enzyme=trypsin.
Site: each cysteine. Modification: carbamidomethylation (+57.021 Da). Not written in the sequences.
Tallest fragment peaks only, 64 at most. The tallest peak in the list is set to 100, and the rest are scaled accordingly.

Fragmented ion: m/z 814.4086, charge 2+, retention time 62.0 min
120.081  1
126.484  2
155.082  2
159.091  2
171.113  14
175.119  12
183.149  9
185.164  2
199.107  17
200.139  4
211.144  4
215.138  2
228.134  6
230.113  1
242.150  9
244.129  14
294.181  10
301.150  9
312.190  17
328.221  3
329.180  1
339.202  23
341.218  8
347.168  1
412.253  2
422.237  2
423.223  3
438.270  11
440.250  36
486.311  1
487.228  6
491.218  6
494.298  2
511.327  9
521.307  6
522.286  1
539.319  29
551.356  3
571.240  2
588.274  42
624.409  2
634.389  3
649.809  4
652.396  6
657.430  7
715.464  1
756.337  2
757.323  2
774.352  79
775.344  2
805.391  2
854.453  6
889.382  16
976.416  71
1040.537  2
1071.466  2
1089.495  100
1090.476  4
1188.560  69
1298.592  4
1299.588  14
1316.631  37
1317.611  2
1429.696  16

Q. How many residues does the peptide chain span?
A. Its length is 15 residues.

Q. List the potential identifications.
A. TPIQVISDWPGSGDR, almost certain

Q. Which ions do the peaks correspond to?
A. 175.119 -> y1, 347.168 -> y3, 491.218 -> y5, 588.274 -> y6, 774.352 -> y7, 889.382 -> y8, 976.416 -> y9, 1089.495 -> y10, 1188.560 -> y11, 1316.631 -> y12, 1429.696 -> y13, 199.107 -> b2, 312.190 -> b3, 440.250 -> b4, 539.319 -> b5, 652.396 -> b6, 854.453 -> b8, 1040.537 -> b9, 571.240 -> y6-NH3, 756.337 -> y7-H2O, 757.323 -> y7-NH3, 1071.466 -> y10-H2O, 1298.592 -> y12-H2O, 1299.588 -> y12-NH3, 649.809 -> y12-H2O^2, 294.181 -> b3-H2O, 422.237 -> b4-H2O, 423.223 -> b4-NH3, 521.307 -> b5-H2O, 522.286 -> b5-NH3, 634.389 -> b6-H2O, 171.113 -> a2, 412.253 -> a4, 511.327 -> a5, 624.409 -> a6, 805.391 -> precursor-H2O^2, 155.082 -> internal-PG, 183.149 -> internal-PI-CO, 200.139 -> internal-QV-CO, 211.144 -> internal-PI, 228.134 -> internal-QV, 242.150 -> internal-IQ, 339.202 -> internal-PIQ, 341.218 -> internal-IQV, 438.270 -> internal-PIQV, 551.356 -> internal-PIQVI, 159.091 -> immonium W

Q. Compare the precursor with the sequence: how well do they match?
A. Since the calculated m/z is 814.4074, the error works out to +1.5 ppm.

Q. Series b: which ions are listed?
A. b2, b3, b4, b5, b6, b8 and b9.

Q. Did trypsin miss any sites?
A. No.

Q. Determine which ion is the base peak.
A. At m/z 1089.495: y10, corresponding to the last 10 residues (ISDWPGSGDR), charge 1+.